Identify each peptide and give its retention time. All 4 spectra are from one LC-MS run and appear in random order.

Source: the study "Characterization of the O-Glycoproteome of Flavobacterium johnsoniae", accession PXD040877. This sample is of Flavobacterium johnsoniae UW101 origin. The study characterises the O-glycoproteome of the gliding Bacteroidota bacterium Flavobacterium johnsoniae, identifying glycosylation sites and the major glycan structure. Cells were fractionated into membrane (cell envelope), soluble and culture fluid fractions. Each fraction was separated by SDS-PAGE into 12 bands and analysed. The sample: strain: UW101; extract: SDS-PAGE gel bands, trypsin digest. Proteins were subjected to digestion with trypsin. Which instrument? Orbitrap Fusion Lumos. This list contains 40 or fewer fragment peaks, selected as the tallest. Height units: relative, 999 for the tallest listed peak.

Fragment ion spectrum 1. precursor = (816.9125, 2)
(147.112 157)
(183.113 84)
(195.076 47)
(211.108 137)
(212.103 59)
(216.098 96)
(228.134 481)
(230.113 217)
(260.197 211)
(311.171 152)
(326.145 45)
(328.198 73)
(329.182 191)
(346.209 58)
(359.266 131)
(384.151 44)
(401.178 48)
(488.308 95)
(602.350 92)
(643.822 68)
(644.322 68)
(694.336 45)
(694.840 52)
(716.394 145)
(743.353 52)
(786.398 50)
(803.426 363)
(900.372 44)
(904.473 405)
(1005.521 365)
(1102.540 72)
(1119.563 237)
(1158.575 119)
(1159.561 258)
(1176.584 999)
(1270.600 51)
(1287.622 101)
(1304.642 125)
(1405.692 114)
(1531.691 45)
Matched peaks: y1 +K = 147.112, y2 +L = 260.197, y3 +V = 359.266, y4 +E = 488.308, y5 +N = 602.350, y6 +N = 716.394, y7 +S = 803.426, y8 +T = 904.473, y9 +T = 1005.521, y10 +N = 1119.563, y11 +G = 1176.584, y12 +Q = 1304.642, y13 +T = 1405.692, b2 +LN = 228.134, b3 +T = 329.182, y7-NH3 = 786.398, y10-NH3 = 1102.540, y11-H2O = 1158.575, y11-NH3 = 1159.561, y12-NH3 = 1287.622, y12-H2O²⁺ = 643.822, y13-NH3²⁺ = 694.840, b2-NH3 = 211.108, b3-H2O = 311.171, internal TQ-H2O = 212.103, internal NT = 216.098, internal TQ = 230.113, internal NTQG = 401.178, y12-H2O²⁺ 13C = 644.322
Ranked matches:
* LNTQGNTTSNNEVLK, 0.99
Elution time: 22.8 minutes

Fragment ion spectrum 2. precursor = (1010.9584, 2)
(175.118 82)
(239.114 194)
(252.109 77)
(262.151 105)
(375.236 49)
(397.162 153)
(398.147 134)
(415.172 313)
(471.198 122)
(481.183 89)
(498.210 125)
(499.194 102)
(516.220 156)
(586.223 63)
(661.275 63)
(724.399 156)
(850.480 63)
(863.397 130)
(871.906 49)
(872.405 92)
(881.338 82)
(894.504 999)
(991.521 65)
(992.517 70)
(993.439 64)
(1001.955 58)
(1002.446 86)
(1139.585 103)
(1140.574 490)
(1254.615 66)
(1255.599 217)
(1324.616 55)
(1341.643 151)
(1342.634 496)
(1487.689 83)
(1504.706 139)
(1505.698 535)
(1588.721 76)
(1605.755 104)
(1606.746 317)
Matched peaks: y1 +R = 175.118, y2 +S = 262.151, y3 +I = 375.236, y6 +TTF = 724.399, y8 +GI = 894.504, y10 +MN(deam) = 1140.574, y11 +D = 1255.599, y12 +S = 1342.634, y13 +Y = 1505.698, y14 +T = 1606.746, y15²⁺ +H = 872.405, b3 +YNH = 415.172, b4 +T = 516.220, b7 +YSD = 881.338, y9-H2O = 991.521, y12-H2O = 1324.616, y13-H2O = 1487.689, y14-H2O = 1588.721, y15-H2O²⁺ = 863.397, b3-H2O = 397.162, b3-NH3 = 398.147, b4-H2O = 498.210, b4-NH3 = 499.194, b5-H2O = 661.275, precursor-H2O²⁺ = 1001.955, precursor-NH3²⁺ = 1002.446, internal HT = 239.114, internal NH = 252.109, y9-H2O 13C = 992.517
Ranked matches:
* YNHTYSDMN(deam)GITTFISR, 0.99
Elution time: 35.6 minutes

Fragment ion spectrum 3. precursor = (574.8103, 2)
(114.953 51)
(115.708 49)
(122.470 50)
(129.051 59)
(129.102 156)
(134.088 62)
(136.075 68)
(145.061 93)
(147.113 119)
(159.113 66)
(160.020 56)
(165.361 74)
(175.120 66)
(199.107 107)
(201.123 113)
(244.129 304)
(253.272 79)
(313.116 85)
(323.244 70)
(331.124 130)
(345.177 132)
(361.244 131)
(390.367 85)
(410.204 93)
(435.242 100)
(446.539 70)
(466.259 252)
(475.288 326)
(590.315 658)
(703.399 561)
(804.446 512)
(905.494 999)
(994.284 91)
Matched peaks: y1 +K = 147.113, y3 +TI = 361.244, y4 +N = 475.288, y5 +N(deam) = 590.315, y6 +L = 703.399, y7 +T = 804.446, y8 +T = 905.494, b2 +SG = 145.061, b3 +V = 244.129, b4 +T = 345.177, y1-H2O = 129.102, internal VT = 201.123, internal N(deam)NT-H2O = 313.116, internal N(deam)NT = 331.124
Ranked matches:
* SGVTTLN(deam)NTIK, 0.90
* SGVTTLNN(deam)TIK, 0.05
Positional isomers that this scan does not fully resolve.
Elution time: 26.0 minutes

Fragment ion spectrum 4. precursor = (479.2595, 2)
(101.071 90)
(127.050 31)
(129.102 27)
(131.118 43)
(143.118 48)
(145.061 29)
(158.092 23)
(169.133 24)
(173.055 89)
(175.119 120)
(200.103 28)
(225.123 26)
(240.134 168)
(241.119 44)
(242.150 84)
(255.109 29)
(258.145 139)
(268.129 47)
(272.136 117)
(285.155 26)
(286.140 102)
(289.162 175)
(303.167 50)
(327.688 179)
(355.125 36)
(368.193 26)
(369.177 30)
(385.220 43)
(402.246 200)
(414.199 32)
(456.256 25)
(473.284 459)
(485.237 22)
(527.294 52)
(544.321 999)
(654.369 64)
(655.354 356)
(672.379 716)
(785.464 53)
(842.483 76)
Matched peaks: y1 +R = 175.119, y2 +N = 289.162, y3 +I = 402.246, y4 +A = 473.284, y5 +A = 544.321, y6 +Q = 672.379, y7 +L = 785.464, y8 +G = 842.483, b2 +N(deam)G = 173.055, b3 +L = 286.140, b4 +Q = 414.199, b5 +A = 485.237, y1-NH3 = 158.092, y2-NH3 = 272.136, y3-NH3 = 385.220, y4-NH3 = 456.256, y5-NH3 = 527.294, y6-NH3 = 655.354, b3-H2O = 268.129, a2 = 145.061, a3 = 258.145, internal QA = 200.103, internal LQ = 242.150, imm(Q) = 101.071
Ranked matches:
* N(deam)GLQAAINR, 0.99
Elution time: 28.6 minutes